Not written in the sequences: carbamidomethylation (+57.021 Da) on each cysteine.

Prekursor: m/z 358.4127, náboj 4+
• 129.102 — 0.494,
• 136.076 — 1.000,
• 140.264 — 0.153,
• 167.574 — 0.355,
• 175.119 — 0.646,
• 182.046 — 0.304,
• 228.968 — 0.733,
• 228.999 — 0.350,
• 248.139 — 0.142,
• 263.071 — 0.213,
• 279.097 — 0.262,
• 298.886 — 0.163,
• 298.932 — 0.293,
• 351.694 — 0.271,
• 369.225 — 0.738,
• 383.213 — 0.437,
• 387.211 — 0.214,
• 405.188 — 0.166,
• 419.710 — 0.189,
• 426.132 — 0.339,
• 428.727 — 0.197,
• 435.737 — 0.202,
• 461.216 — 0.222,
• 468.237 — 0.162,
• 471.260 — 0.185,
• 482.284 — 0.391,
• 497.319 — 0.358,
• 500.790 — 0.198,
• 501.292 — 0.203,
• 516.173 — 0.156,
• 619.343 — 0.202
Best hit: YDM[+15.9949]APAM[+15.9949]HVAHR
Estimated confidence: 99%
Runners-up: -
Modified residues: oxidation on M3 and oxidation on M7; Calculated mass: 1429.6231 Da; Mass error: -1.0 ppm; Observed mass: 1429.622 Da
Labelled peaks: 175.119 y1, 383.213 y3, 482.284 y4, 619.343 y5, 279.097 b2, 426.132 b3, 136.076 Imm-Y

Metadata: Sample conditions: organism: Metallosphaera javensis; material: whole cells; treatment: none (host monoculture). Digestion was done with trypsin. The instrument was Orbitrap Exploris 480, and the fragmentation method was HCD.